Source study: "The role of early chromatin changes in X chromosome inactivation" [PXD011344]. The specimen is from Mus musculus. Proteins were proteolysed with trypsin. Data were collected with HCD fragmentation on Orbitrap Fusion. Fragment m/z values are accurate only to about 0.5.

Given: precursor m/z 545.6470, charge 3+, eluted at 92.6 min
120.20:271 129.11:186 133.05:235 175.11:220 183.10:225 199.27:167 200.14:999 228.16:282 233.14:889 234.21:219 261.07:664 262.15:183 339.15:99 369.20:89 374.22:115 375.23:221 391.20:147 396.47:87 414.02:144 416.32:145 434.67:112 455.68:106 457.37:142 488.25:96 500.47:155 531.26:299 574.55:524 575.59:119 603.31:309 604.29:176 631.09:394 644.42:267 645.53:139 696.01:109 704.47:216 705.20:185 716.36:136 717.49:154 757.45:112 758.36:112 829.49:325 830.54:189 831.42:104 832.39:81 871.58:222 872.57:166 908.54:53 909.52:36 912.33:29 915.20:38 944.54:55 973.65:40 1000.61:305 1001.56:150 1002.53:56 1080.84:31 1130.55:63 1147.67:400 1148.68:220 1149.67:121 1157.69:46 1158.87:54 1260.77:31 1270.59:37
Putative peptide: NLFIFENLIDLKR - confident
PTMs: none | Formula: C77H123N19O20 | Calculated mass: 1633.9192 Da | Mass error: -0.0 ppm | Bonds covered: 10 of 12 | Species: Mus musculus | Residues the ladder does not order: N1-L2, L11-K12
Peaks accounted for:
120.20 271 immonium F
129.11 186 ?
133.05 235 ?
175.11 220 y(1)
183.10 225 ?
199.27 167 ?
200.14 999 a(2)
228.16 282 b(2)
233.14 889 ?
234.21 219 ?
261.07 664 ?
262.15 183 ?
339.15 99 ?
369.20 89 ?
374.22 115 ?
375.23 221 b(3)
391.20 147 ?
396.47 87 ?
414.02 144 ?
416.32 145 y(3)
434.67 112 ?
455.68 106 ?
457.37 142 ?
488.25 96 b(4)
500.47 155 ?
531.26 299 y(4)
574.55 524 y(9)^2
575.59 119 ?
603.31 309 ?
604.29 176 ?
631.09 394 y(10)^2
644.42 267 y(5)
645.53 139 y(5) isotope
696.01 109 ?
704.47 216 y(11)^2
705.20 185 ?
716.36 136 ?
717.49 154 ?
757.45 112 y(6)
758.36 112 ?
829.49 325 ?
830.54 189 ?
831.42 104 ?
832.39 81 ?
871.58 222 y(7)
872.57 166 ?
908.54 53 ?
909.52 36 ?
912.33 29 ?
915.20 38 ?
944.54 55 ?
973.65 40 b(8)-H2O
1000.61 305 y(8)
1001.56 150 y(8) isotope
1002.53 56 ?
1080.84 31 ?
1130.55 63 y(9)-NH3
1147.67 400 y(9)
1148.68 220 y(9) isotope
1149.67 121 ?
1157.69 46 ?
1158.87 54 ?
1260.77 31 y(10)
1270.59 37 ?